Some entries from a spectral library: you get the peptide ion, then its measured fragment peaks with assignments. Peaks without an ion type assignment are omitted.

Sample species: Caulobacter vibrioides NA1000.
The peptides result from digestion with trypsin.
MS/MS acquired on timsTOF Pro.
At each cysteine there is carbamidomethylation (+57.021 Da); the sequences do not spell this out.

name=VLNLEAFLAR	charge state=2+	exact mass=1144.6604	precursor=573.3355
mass      Relative  ion
706.389   999       y6
577.345   783       y5
933.516   609       y8
819.478   351       y7
327.201   147       b3
506.306   145       y4
552.299   74        b5-NH3
916.480   59        y8-NH3
569.326   50        b5
458.749   47        y8-NH3(2+)
523.810   41        y9(2+)
467.257   40        y8(2+)
246.154   35        y2
Assignment confidence: near certain, 99%

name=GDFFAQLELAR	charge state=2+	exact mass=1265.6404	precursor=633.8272
mass      Relative  ion
800.461   999       y7
601.367   517       y5
729.424   438       y6
947.529   385       y8
488.280   266       y4
320.123   159       b3
267.148   145       int(FF-CO)
711.408   142       y6-H2O
538.229   132       b5
783.435   106       y7-NH3
359.236   102       y3
510.231   76        a5
1094.610  56        y9
295.142   53        int(FF)
467.185   52        b4
439.195   46        a4
930.508   38        y8-NH3
302.113   32        b3-H2O
471.259   27        y4-NH3
347.170   26        int(FAQ)
583.351   22        y5-H2O
666.289   22        b6
470.275   20        y4-H2O
243.135   18        int(LE)
Assignment confidence: near certain, 99%

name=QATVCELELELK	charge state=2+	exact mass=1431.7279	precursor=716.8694
mass      Relative  ion
1033.520  999       y8
1432.737  646       parent
1132.582  511       y9
873.491   448       y7
1233.643  396       y10
502.325   378       y4
631.367   334       y5
260.195   330       y2
744.449   319       y6
517.260   298       y8(2+)
672.268   227       b6-NH3
1155.530  213       b10-H2O
532.205   199       int(CELE)
382.210   183       b4-H2O
389.235   171       y3
283.142   166       b3-H2O
543.222   163       b5-NH3
383.195   153       b4-NH3
784.371   109       b7-H2O
689.302   104       b6
371.227   100       y3-H2O
566.792   97        y9(2+)
913.399   92        b8-H2O
Assignment confidence: near certain, 99%